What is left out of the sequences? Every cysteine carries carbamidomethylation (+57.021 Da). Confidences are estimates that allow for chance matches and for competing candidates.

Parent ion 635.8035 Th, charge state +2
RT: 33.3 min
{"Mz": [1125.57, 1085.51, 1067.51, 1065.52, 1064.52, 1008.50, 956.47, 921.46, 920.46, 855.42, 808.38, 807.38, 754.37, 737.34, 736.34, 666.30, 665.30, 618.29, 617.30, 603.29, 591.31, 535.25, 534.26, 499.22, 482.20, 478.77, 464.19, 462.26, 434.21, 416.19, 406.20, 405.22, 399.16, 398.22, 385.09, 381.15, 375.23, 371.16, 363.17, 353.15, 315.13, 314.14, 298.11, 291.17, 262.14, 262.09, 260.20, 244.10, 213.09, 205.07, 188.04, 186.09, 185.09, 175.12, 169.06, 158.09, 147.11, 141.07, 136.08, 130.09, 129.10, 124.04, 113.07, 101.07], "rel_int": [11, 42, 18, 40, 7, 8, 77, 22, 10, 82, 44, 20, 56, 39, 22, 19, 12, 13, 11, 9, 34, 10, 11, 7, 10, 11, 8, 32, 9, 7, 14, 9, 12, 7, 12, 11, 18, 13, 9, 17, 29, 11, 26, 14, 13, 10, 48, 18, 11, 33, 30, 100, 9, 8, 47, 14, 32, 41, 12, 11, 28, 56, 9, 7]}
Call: ANETTYESDLK, probability 99%
Mods: none; Calculated mass: 1269.5725 Da; Bond coverage: 9 of 10; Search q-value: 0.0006; Source protein: RNA helicase (deaD, A0A1D2KMV1); Species: Brochothrix thermosphacta; Measured neutral mass: 1269.592 Da; Stretches of unproven order: A1-N2
Peaks accounted for:
y1-H2O+	129.10
y1-NH3+	130.09
imm. Y	136.08
y1+	147.11
a2+	158.09
b2-NH3+	169.06
b2+	186.09
int. NE	244.10
y2+	260.20
b3-NH3+	298.11
b3+	315.13
y3+	375.23
b4-NH3+	399.16
b4+	416.19
y4+	462.26
b5-H2O+	499.22
y9-H2O++	534.26
y5+	591.31
y6+	754.37
y7+	855.42
y8+	956.47
y9-H2O+	1067.51
y9+	1085.51
Probably co-isolated: GM[Oxidation]GSLAAMENGSK, charge 2, m/z 634.79; its peaks: b2+ 205.07, b3+ 262.09, y3+ 291.17, y6+ 665.30, y7+ 736.34, y8+ 807.38, y11+ 1064.52

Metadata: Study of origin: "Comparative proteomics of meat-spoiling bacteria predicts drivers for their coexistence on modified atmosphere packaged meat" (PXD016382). The sample: material: bacterial cells; medium: meat simulation medium; time: exponential growth phase. Enzymatic digestion was performed using trypsin. MS2 spectra: HCD, acquired on Q Exactive HF-X.